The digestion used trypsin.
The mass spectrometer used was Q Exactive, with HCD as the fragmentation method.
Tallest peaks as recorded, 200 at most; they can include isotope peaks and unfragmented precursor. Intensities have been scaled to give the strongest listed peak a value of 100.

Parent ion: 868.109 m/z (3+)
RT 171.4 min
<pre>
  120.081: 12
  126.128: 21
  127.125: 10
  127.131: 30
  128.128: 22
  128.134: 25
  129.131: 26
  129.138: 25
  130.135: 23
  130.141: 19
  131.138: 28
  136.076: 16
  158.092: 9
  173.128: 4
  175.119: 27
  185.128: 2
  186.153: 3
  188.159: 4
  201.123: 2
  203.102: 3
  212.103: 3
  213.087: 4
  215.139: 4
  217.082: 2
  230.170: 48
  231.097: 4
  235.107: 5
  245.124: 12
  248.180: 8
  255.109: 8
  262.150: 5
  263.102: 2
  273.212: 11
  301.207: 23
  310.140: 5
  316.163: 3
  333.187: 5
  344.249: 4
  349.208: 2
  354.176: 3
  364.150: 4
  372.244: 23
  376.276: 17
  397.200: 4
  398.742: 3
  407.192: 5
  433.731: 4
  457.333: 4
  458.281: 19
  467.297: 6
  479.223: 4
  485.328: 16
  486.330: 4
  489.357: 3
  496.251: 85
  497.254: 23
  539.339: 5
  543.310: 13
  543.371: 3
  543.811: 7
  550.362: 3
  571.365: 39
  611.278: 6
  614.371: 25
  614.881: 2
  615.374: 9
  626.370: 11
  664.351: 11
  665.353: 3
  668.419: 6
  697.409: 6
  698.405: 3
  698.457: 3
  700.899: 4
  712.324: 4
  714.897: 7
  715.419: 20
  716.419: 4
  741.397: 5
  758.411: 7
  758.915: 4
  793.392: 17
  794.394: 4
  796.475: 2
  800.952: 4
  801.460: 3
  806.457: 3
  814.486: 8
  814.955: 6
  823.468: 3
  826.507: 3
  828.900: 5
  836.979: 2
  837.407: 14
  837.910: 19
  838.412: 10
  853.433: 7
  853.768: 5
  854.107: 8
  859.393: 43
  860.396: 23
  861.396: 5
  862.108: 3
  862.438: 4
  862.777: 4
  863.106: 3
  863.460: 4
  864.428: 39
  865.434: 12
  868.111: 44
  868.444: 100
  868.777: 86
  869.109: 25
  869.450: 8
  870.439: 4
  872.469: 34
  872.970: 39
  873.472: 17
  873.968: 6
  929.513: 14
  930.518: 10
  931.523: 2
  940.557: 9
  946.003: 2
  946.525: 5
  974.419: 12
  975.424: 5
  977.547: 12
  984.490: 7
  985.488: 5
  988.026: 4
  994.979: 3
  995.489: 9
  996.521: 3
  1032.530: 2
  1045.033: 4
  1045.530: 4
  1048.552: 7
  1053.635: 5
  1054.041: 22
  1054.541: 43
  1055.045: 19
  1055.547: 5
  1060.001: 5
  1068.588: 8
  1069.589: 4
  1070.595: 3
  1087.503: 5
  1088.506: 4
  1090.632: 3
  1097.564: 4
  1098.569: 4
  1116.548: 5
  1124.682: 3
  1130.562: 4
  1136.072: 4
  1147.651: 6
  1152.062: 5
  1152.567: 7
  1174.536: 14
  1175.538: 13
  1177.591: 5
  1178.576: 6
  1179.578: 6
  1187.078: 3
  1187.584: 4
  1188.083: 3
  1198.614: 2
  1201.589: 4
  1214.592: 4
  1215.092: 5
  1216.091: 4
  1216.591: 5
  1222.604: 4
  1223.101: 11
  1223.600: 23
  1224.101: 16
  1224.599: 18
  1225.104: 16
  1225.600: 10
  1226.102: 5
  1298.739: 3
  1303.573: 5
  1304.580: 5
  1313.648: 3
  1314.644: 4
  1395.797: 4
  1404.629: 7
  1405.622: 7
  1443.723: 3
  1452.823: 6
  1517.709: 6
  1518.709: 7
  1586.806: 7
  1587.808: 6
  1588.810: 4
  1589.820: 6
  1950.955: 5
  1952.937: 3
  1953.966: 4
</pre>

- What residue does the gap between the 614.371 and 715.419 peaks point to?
  The gap equals 101.048 and corresponds to threonine (T), which has a residue mass of 101.048.

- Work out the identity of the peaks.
  y_1+ at 175.119, y_2+ at 262.150, y_3+ at 333.187, y_4+ at 496.251, y_5+ at 611.278, y_6+ at 712.324, y_7+ at 859.393, y_8+ at 974.419, y_9+ at 1087.503, y_10+ at 1174.536, y_11+ at 1303.573, y_12+ at 1404.629, y_13+ at 1517.709, y_14++ at 837.407, y_17++ at 994.979, b_1+ at 301.207, b_2+ at 372.244, b_3+ at 485.328, b_4+ at 614.371, b_5+ at 715.419, b_6+ at 814.486, b_7+ at 929.513, b_8++ at 543.310, b_11++ at 714.897, b_12++ at 758.411, b_13++ at 814.955, b_14++ at 872.469, b_15++ at 946.003, b_16++ at 996.521, b_17++ at 1054.041, y_1-NH3+ at 158.092, y_2-NH3+ at 245.124, y_3-NH3+ at 316.163, y_4-NH3+ at 479.223, y_14-NH3++ at 828.900, b_5-H2O+ at 697.409, b_6-H2O+ at 796.475, b_8-NH3+ at 1068.588, b_14-H2O++ at 863.460, b_17-H2O++ at 1045.033, a_1+ at 273.212, a_2+ at 344.249, a_3+ at 457.333, precursor-H2O+++ at 862.108, precursor+++ at 868.111, int. TV-CO at 173.128, int. AL at 185.128, int. TV at 201.123, int. ET-CO at 203.102, int. ET-H2O at 213.087, int. LT at 215.139, int. ES at 217.082, int. ET at 231.097, int. YA at 235.107, int. DF at 263.102, int. DFT at 364.150, imm(F) at 120.081, imm(Y) at 136.076, intact tag at 230.170, tag reporter at 126.128, tag reporter at 127.125, tag reporter at 127.131, tag reporter at 128.128, tag reporter at 128.134, tag reporter at 129.131, tag reporter at 129.138, tag reporter at 130.135, tag reporter at 130.141, tag reporter at 131.138, b_3+ 13C at 486.330, y_4+ 13C at 497.254, b_8++ 13C at 543.811, b_4+ 13C at 615.374, b_5+ 13C at 716.419, b_12++ 13C at 758.915, y_14++ 13C at 837.910, y_14++ 13C2 at 838.412, y_7+ 13C at 860.396, y_7+ 13C2 at 861.396, precursor-H2O+++ 13C at 862.438, precursor-H2O+++ 13C2 at 862.777, precursor-H2O+++ 13C3 at 863.106, precursor+++ 13C at 868.444, precursor+++ 13C2 at 868.777, precursor+++ 13C3 at 869.109, b_14++ 13C at 872.970, b_14++ 13C2 at 873.472, b_14++ 13C3 at 873.968, b_7+ 13C at 930.518, b_7+ 13C2 at 931.523, y_8+ 13C at 975.424, b_17-H2O++ 13C at 1045.530, b_17++ 13C at 1054.541, b_17++ 13C2 at 1055.045, b_17++ 13C3 at 1055.547, b_8-NH3+ 13C at 1069.589, b_8-NH3+ 13C2 at 1070.595, y_9+ 13C at 1088.506, y_10+ 13C at 1175.538, y_11+ 13C at 1304.580, y_12+ 13C at 1405.622, y_13+ 13C at 1518.709

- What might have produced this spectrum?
  (tmt)-AALETVDRLTESLDFTDYASR
Estimated probability: 99%

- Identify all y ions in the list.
  y1, y2, y3, y4, y5, y6, y7, y8, y9, y10, y11, y12, y13, y14 and y17.

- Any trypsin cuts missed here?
  1 missed, following R8.